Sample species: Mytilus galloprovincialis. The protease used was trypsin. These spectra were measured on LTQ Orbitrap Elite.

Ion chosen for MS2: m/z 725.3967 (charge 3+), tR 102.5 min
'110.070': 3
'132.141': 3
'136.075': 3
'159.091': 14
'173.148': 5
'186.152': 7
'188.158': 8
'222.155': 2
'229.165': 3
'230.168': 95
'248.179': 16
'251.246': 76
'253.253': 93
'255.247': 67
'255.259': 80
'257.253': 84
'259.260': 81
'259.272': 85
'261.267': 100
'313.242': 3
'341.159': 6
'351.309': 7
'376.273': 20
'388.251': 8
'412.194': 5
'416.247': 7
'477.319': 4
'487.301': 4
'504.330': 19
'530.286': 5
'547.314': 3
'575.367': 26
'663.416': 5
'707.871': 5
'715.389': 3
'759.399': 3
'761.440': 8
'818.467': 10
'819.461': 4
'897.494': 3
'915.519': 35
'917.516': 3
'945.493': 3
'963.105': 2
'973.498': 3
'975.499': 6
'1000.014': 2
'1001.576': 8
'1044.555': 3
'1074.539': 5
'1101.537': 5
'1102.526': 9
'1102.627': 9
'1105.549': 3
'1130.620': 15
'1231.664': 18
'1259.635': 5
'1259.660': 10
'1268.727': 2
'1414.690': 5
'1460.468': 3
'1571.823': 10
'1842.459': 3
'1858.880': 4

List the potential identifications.
(+229.16)-WNK(+229.16)NEEPGWAQK(+229.16)
Confidence in the match: 0.99

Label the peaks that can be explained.
159.091: imm. W | 230.168: whole tag | 376.273: y1 | 388.251: a1 | 416.247: b1 | 487.301: y2-NH3 | 504.330: y2 | 530.286: b2 | 575.367: y3 | 761.440: y4 | 818.467: y5 | 915.519: y6 | 1001.576: b4 | 1044.555: y7 | 1102.627: a5 | 1130.620: b5 | 1231.664: a6 | 1259.660: b6

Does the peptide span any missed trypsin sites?
1, after K3.